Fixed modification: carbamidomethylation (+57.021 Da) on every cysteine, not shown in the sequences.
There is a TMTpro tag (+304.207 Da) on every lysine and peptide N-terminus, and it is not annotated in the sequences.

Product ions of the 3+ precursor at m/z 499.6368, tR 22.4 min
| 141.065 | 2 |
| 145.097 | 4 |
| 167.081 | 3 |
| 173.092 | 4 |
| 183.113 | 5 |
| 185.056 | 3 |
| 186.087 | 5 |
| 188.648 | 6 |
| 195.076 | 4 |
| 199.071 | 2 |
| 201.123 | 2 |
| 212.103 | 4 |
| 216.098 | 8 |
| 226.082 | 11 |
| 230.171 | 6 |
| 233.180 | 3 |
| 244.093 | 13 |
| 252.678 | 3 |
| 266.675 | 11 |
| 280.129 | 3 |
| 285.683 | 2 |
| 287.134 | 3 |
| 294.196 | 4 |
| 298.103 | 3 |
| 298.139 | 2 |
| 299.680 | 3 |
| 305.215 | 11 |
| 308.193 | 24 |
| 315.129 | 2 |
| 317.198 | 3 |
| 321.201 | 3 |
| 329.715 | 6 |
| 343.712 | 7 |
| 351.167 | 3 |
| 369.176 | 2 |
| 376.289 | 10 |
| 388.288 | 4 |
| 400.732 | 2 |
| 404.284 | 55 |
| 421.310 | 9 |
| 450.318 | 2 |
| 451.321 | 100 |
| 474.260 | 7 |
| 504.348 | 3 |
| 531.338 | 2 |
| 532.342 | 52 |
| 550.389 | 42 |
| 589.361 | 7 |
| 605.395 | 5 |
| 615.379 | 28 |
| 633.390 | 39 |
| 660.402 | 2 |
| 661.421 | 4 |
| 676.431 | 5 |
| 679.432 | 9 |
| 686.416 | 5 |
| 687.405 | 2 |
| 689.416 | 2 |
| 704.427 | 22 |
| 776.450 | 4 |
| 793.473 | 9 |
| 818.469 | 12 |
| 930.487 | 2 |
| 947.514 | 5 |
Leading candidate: VQTANEVK [secure]
Chemical formula: C53[13C]14H115N13[15N]4O20; Theoretical neutral mass: 1495.8855 Da; Precursor mass error: +2.0 ppm; Intensity explained: 75%; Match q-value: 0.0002; Species: Homo sapiens; Neutral mass: 1495.889 Da; Order not fixed by the main ion series: none
Explained peaks: 145.10 is int(TA-CO); 173.09 is int(TA); 186.09 is int(AN); 216.10 is int(NE-CO); 226.08 is int(NE-H2O); 244.09 is int(NE); 287.13 is int(TAN); 305.22 is whole tag; 315.13 is int(ANE); 376.29 is a1; 404.28 is b1; 451.32 is y1; 504.35 is a2; 532.34 is b2; 550.39 is y2; 605.40 is a3; 615.38 is b3-H2O; 633.39 is b3; 661.42 is y3-H2O; 676.43 is a4; 679.43 is y3; 686.42 is b4-H2O; 687.41 is b4-NH3; 704.43 is b4; 776.45 is y4-NH3; 793.47 is y4; 818.47 is b5; 930.49 is b6-NH3; 947.51 is b6

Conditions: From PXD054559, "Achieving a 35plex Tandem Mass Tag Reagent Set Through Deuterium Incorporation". Sample from Homo sapiens. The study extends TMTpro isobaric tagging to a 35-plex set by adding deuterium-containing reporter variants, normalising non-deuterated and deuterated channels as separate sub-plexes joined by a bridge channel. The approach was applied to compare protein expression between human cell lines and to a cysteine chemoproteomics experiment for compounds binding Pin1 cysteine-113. Recorded for this sample: material: cells. Peptides were generated by digestion with trypsin. These are HCD spectra.